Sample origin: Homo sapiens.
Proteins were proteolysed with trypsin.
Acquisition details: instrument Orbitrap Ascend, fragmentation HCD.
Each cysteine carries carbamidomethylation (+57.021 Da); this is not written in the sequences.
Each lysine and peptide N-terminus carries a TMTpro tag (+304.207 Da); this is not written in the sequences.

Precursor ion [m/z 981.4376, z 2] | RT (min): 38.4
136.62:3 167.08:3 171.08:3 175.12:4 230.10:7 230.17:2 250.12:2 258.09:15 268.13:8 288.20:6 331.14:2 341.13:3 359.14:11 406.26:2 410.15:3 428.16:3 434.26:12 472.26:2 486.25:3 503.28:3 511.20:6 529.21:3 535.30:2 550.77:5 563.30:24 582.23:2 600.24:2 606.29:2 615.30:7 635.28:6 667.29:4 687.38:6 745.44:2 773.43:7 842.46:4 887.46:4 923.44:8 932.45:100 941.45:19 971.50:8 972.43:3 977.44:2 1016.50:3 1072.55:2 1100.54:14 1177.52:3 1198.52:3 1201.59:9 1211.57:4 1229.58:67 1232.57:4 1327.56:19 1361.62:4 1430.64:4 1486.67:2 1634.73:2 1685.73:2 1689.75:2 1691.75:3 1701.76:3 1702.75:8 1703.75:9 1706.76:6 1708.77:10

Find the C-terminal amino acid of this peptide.
R, that is, arginine.

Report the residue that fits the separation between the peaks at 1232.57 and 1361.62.
The gap amounts to 129.05; the matching residue is glutamate (E) at residue mass 129.04.

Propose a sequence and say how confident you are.
  ES[Phospho]ESEEAEAGAAELR (0.99)

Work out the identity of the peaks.
m/z 175.12: y1 +R
m/z 288.20: y2 +L
m/z 687.38: y7
m/z 887.46: y9 +AE
m/z 1016.50: y10 +E
m/z 1232.57: y12 +SE
m/z 1361.62: y13 +E
m/z 434.26: b1 +E
m/z 1430.64: y14-H3PO4
m/z 503.28: b2-H3PO4
m/z 977.44: b6-H3PO4
m/z 1177.52: b8-H3PO4
m/z 406.26: a1
m/z 932.45: parent-H3PO4^2+
m/z 972.43: parent-H2O^2+

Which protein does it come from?
Zinc finger protein 579 (ZNF579, Q8NAF0), residues 193 to 207.